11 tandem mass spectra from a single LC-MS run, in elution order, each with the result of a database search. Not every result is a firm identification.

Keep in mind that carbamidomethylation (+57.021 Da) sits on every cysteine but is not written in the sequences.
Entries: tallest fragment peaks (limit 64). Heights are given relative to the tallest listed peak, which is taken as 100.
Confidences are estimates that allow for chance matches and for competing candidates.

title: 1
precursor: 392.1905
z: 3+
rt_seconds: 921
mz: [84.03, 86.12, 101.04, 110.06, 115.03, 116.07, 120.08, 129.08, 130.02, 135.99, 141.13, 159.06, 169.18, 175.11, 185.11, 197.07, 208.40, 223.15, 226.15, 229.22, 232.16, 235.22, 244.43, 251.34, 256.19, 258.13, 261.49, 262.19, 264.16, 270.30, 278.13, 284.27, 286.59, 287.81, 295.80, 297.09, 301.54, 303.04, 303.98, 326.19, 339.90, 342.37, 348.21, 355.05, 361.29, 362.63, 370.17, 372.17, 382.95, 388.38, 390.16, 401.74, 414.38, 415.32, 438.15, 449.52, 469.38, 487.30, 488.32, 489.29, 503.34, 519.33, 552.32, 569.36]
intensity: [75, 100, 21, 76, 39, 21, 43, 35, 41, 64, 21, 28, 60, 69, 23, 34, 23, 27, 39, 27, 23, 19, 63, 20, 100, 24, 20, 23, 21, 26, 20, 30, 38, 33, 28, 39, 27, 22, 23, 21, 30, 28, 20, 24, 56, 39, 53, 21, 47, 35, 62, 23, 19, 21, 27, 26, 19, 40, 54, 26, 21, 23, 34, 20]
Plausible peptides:
* SGRDAGGPSGASR - moderate, 65%
Precursor neutral mass: 1173.550 Da
Interpreted peaks: 175.11 [y1], 390.16 [y4], 487.30 [b5], 262.19 [y2]

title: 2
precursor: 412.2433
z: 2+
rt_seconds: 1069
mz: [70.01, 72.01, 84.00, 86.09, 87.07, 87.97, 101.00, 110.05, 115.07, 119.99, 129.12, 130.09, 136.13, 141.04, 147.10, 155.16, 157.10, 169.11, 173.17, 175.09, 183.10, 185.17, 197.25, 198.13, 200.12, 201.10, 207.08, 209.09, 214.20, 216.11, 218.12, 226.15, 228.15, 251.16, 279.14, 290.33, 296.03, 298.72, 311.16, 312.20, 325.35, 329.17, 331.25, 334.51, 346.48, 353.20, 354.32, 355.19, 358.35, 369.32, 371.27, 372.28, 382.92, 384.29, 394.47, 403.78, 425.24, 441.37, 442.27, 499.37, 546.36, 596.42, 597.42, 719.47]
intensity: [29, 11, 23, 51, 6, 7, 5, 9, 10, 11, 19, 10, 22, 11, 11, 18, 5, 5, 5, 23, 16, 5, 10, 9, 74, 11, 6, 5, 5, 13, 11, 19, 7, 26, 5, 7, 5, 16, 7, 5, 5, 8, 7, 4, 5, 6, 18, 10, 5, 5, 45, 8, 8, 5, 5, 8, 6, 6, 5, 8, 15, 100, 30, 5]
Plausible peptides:
* NIPQPVR - moderate, 75%
Precursor neutral mass: 822.472 Da
Interpreted peaks: 596.42 [y5], 200.12 [a2], 86.09 [immonium L/I], 371.27 [y3], 597.42 [y5 13C], 70.01 [immonium P], 175.09 [y1], 354.32 [y3-NH3], 298.72 [y5^2], 72.01 [immonium V], 372.28 [y3 13C], 499.37 [y4], 228.15 [b2], 353.20 [y3-H2O], 425.24 [a4], 325.35 [b3], 157.10 [y1-H2O]

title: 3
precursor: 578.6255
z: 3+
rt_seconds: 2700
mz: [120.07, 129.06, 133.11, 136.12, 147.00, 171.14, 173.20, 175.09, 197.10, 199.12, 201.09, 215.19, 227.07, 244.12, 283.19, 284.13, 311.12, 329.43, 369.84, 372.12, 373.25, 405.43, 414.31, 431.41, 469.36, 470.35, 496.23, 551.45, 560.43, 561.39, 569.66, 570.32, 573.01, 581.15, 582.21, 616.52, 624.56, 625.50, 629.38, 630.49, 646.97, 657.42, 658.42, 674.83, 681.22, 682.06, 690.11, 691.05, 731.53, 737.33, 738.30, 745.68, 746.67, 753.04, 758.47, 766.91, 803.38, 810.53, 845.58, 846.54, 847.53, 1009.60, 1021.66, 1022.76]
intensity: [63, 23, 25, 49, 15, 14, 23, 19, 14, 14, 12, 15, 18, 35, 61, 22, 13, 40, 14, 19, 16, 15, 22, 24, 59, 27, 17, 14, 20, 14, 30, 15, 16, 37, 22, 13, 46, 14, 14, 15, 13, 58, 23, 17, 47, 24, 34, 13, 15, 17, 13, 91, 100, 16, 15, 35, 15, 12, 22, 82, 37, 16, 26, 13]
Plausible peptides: none found
Precursor neutral mass: 1732.855 Da

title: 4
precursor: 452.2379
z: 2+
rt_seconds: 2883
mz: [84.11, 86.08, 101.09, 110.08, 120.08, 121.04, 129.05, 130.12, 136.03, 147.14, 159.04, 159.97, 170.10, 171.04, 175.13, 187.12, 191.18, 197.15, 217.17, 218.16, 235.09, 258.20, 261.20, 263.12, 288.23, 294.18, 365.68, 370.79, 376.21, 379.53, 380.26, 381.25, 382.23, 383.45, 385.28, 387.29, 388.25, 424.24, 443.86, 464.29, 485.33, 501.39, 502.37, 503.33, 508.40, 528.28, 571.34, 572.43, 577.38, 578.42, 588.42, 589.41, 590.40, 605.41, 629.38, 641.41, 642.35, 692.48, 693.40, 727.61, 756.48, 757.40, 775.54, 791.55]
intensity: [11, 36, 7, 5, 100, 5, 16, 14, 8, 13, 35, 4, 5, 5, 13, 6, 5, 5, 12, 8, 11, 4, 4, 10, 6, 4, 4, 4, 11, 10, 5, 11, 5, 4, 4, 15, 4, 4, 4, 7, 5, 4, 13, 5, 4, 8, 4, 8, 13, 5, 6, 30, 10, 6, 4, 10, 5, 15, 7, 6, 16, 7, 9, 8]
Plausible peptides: unassigned
Precursor neutral mass: 902.461 Da

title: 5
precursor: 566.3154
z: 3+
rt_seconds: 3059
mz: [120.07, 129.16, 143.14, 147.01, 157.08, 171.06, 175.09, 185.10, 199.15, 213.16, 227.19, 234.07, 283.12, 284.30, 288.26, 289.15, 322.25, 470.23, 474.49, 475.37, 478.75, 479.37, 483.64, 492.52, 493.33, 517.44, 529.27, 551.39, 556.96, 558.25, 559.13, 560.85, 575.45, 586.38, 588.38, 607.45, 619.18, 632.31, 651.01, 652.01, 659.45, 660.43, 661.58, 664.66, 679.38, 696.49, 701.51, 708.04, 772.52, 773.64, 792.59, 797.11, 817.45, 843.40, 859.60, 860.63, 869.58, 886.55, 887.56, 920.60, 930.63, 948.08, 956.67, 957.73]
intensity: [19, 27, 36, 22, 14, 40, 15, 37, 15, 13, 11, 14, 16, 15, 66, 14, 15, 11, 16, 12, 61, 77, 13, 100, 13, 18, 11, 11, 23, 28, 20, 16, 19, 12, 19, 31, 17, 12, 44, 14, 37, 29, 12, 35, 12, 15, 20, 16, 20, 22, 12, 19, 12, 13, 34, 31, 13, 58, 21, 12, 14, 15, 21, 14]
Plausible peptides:
* (-17.03)-QVWSVREKLAGVWR - moderate, 70%
Precursor neutral mass: 1695.924 Da
Interpreted peaks: 651.01 [y11^2], 607.45 [y10^2], 701.51 [y6], 588.38 [y5], 517.44 [y4], 175.09 [y1], 157.08 [y1-H2O]

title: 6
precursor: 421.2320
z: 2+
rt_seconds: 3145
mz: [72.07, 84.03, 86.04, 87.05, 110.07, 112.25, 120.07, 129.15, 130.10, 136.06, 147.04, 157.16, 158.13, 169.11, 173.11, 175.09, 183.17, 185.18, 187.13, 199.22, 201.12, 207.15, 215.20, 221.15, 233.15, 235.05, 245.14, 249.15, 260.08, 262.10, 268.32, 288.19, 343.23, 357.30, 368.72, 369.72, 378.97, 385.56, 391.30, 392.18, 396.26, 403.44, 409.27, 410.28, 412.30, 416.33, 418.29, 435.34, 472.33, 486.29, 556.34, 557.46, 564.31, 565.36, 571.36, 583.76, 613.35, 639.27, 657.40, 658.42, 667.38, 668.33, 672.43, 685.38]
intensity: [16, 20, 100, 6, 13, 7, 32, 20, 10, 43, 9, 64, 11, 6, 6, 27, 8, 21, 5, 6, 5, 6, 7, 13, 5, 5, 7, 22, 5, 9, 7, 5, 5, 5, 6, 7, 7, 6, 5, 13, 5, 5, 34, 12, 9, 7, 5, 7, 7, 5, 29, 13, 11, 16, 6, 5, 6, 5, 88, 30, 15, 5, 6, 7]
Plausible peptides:
* ALTFFSR - strong, 95%
Explained intensity: 56%
From protein: HEAT repeat-containing protein 1 (TGME49_311030, A0A125YY44)
Precursor neutral mass: 840.449 Da
Interpreted peaks: 86.04 [immonium L/I], 657.40 [y5], 157.16 [a2 or y1-H2O], 409.27 [y3], 120.07 [immonium F], 658.42 [y5 13C], 556.34 [y4], 175.09 [y1], 185.18 [b2], 667.38 [b6], 557.46 [y4 13C], 392.18 [y3-NH3], 410.28 [y3 13C], 262.10 [y2], 412.30 [prec-H2O^2], 245.14 [y2-NH3], 391.30 [y3-H2O], 668.33 [b6 13C]

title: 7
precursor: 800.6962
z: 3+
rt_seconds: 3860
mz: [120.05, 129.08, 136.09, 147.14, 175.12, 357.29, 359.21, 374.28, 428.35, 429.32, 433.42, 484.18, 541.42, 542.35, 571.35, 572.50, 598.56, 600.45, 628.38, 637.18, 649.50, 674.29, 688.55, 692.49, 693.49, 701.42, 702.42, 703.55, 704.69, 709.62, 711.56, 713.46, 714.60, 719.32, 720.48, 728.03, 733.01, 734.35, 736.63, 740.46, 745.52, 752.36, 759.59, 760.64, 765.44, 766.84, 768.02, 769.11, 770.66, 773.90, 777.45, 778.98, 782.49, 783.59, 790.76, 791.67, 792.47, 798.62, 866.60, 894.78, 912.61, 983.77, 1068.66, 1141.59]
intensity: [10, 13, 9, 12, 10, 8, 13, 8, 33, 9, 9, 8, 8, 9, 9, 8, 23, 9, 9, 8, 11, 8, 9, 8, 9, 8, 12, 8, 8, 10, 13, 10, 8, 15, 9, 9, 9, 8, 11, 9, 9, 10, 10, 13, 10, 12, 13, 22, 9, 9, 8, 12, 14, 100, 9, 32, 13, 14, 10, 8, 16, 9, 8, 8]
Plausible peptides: none found
Precursor neutral mass: 2399.067 Da

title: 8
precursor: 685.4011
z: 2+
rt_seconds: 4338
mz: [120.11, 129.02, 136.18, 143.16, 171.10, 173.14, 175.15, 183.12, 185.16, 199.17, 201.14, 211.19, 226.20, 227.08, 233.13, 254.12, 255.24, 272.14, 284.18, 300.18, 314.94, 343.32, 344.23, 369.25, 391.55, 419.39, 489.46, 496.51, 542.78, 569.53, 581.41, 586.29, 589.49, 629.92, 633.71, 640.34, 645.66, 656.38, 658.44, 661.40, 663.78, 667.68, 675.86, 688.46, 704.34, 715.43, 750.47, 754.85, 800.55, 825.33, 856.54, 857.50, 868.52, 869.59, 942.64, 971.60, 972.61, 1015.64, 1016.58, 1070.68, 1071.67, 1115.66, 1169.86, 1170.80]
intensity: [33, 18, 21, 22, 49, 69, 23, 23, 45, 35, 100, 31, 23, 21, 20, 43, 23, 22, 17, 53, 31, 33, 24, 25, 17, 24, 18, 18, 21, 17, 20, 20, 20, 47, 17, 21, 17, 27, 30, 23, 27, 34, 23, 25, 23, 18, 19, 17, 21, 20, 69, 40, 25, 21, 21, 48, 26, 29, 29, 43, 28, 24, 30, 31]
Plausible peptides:
* TVVVDPAVSLEIK - strong, 95%
Explained intensity: 34%
From protein: Pre-mRNA-splicing regulator WTAP (TGME49_212960, S8GRH6)
Precursor neutral mass: 1368.788 Da
Interpreted peaks: 201.14 [b2], 173.14 [a2], 856.54 [y8], 300.18 [b3], 971.60 [y9], 1070.68 [y10], 857.50 [y8 13C], 1169.86 [y11], 1071.67 [y10 13C], 972.61 [y9 13C], 688.46 [y6], 868.52 [b9], 183.12 [b2-H2O], 272.14 [a3], 589.49 [y5]

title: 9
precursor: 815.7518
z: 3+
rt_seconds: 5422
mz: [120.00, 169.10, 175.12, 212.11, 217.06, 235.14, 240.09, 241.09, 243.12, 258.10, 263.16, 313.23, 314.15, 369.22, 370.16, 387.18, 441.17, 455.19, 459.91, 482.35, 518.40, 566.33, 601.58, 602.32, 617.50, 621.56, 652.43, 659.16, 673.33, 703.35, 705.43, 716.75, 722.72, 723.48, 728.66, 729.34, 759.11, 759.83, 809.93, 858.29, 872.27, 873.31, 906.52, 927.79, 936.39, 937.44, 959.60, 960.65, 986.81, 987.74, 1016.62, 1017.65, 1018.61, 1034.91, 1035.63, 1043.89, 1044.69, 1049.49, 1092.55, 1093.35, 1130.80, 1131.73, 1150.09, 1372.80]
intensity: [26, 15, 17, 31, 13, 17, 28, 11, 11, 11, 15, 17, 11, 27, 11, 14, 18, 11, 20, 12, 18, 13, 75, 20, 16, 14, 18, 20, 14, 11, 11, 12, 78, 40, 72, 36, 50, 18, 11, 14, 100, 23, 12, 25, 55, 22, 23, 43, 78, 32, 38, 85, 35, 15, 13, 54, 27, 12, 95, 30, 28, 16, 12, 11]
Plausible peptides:
* FDPNTQLIAEDAPDRLFEVVR - very strong, 98%
Explained intensity: 43%
From protein: Protein kinase domain-containing protein (TGME49_321650, S8F8L2)
Precursor neutral mass: 2444.234 Da
Interpreted peaks: 872.27 [y15^2], 1092.55 [y19^2], 986.81 [y17^2], 601.58 [y10^2], 728.66 [y19^3], 936.39 [y16^2], 1043.89 [y18^2], 759.11 [y13^2], 1130.80 [y9], 120.00 [immonium F], 659.16 [y11^2], 459.91 [y7^2], 235.14 [a2], 175.12 [y1], 1131.73 [y9 13C], 263.16 [b2], 809.93 [prec-H2O^3], 703.35 [b6]

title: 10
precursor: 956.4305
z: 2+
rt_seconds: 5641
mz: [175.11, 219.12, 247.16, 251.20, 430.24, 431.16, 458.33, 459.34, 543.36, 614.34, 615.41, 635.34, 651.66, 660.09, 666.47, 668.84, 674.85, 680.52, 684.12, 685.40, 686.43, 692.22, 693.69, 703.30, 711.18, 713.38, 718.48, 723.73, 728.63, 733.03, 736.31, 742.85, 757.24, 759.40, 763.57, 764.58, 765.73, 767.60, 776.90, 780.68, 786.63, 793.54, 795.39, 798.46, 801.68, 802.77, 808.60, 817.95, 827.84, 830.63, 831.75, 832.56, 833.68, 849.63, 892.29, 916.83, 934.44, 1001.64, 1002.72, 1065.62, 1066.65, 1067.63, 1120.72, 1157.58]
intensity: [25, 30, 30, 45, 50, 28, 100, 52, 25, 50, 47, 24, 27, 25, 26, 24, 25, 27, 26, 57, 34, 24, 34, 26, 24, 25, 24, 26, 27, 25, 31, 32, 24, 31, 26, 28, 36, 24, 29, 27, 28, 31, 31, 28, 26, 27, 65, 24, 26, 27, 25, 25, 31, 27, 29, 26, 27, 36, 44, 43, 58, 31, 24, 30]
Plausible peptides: unidentified
Precursor neutral mass: 1910.846 Da

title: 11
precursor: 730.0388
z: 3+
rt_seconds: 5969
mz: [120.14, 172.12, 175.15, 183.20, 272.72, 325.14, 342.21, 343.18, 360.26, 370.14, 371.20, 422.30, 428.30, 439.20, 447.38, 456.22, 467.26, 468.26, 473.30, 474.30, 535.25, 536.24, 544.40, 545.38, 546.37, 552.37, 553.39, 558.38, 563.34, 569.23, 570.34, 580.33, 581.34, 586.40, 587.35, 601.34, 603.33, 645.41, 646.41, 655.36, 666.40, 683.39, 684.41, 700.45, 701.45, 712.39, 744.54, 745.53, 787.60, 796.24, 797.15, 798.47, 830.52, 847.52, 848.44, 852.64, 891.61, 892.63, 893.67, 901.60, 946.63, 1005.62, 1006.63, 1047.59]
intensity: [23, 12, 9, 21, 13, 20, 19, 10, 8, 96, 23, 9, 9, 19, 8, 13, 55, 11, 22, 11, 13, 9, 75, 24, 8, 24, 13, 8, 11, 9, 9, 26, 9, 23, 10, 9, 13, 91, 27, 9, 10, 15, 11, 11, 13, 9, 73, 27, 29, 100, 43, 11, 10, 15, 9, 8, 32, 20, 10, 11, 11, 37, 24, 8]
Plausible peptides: no reliable match
Precursor neutral mass: 2187.095 Da

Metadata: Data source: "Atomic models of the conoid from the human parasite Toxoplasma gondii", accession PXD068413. The sample under study is from Toxoplasma gondii. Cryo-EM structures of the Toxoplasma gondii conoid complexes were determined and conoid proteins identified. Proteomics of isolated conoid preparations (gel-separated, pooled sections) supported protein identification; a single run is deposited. Isolated conoid preparation run on 12% Bis-Tris SDS-PAGE, lanes cut into three sections and pooled, in-gel trypsin digestion; 2 h gradient on C18 CSH nanocolumn, Orbitrap Eclipse OT-IT-HCD. Digestion of the proteins employed trypsin. The instrument was Orbitrap Eclipse. Expect fragment mass errors of up to 0.5 m/z.